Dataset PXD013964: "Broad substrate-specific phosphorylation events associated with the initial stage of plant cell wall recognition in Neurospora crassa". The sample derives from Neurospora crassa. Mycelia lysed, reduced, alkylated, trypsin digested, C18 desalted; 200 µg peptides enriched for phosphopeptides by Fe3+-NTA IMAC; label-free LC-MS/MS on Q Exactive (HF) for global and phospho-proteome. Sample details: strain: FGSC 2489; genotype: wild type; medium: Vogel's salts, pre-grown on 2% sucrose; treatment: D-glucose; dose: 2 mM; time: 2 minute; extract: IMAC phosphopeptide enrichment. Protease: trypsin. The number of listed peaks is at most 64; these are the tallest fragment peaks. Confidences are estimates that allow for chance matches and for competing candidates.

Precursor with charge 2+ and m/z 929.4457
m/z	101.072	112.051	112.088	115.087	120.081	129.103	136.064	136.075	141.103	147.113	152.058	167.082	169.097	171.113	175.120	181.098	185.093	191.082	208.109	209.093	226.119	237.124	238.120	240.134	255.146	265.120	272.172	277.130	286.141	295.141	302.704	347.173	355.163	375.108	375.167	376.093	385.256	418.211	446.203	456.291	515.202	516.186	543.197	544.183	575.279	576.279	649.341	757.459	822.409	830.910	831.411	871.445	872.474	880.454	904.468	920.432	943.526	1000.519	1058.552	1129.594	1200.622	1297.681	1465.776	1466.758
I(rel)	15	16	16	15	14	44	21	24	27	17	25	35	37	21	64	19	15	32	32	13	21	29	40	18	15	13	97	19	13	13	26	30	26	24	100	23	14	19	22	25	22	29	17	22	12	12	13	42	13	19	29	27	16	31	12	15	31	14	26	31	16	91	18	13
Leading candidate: QPS(+79.97)PAPAADADTSIAIPR (90%)
Elemental formula: C76H125N22O30P
Calculated mass: 1856.8670 Da
Precursor error: +5.3 ppm
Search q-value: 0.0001
From protein: CENP-C homolog (cen-c, Q7RV28)
Position in protein: 436-453
Observed mass: 1856.877 Da
Order not shown by the fragments: Q1-P2, P4-A5, T12-I14
Peaks accounted for:
m/z 101.072: a(1)
m/z 112.088: immonium R-NH3
m/z 141.103: int PA-CO
m/z 169.097: int PA
m/z 175.120: y(1)
m/z 208.109: b(2)-H2O
m/z 209.093: b(2)-NH3
m/z 226.119: b(2)
m/z 240.134: int APA
m/z 255.146: y(2)-NH3
m/z 272.172: y(2)
m/z 295.141: b(3)-H3PO4
m/z 355.163: int PAAD
m/z 375.108: b(3)-H2O
m/z 376.093: b(3)-NH3
m/z 385.256: y(3)
m/z 456.291: y(4)
m/z 543.197: b(5)-H2O
m/z 544.183: b(5)-NH3
m/z 649.341: y(13)^2
m/z 757.459: y(7)
m/z 872.474: y(8)
m/z 880.454: p-H3PO4^2
m/z 920.432: p-H2O^2
m/z 943.526: y(9)
m/z 1058.552: y(10)
m/z 1129.594: y(11)
m/z 1200.622: y(12)
m/z 1297.681: y(13)
m/z 1465.776: y(15)